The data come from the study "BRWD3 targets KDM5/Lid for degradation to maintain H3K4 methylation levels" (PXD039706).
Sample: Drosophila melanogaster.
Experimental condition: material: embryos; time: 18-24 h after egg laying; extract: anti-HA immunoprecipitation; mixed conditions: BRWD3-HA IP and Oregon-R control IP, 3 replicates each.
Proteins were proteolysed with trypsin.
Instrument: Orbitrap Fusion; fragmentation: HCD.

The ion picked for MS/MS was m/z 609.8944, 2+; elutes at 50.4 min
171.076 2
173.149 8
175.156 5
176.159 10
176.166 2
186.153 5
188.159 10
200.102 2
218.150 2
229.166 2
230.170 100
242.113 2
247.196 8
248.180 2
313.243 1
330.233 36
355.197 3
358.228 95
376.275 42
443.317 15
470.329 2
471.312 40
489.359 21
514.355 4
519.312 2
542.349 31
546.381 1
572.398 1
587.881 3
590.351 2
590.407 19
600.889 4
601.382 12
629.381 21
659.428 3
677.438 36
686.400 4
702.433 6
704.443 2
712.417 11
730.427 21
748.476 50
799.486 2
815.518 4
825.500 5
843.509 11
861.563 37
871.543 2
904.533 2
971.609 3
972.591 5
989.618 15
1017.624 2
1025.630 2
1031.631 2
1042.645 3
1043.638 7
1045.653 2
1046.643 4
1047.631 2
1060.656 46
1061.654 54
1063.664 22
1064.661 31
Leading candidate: (tmt)-QIASTLK(tmt)
Estimated probability: 99%
Modifications: a TMT 6/10/11-plex tag on the N-terminus and a TMT 6/10/11-plex tag on K7; Molecular formula: C49[13C]8H101N11[15N]2O15; Monoisotopic mass: 1217.7749 Da; Bond coverage: 6 of 6; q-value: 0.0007; Order not shown by the fragments: none
Matched peaks:
whole tag: 230.170
a(1): 330.233
b(1): 358.228
y(1): 376.275
a(2): 443.317
b(2): 471.312
y(2): 489.359
a(3): 514.355
b(3): 542.349
y(3)-18: 572.398
y(3): 590.407
p-18^2: 600.889
p-17^2: 601.382
b(4): 629.381
y(4)-18: 659.428
y(4): 677.438
a(5): 702.433
b(5)-18: 712.417
b(5): 730.427
y(5): 748.476
a(6): 815.518
b(6)-18: 825.500
b(6): 843.509
y(6): 861.563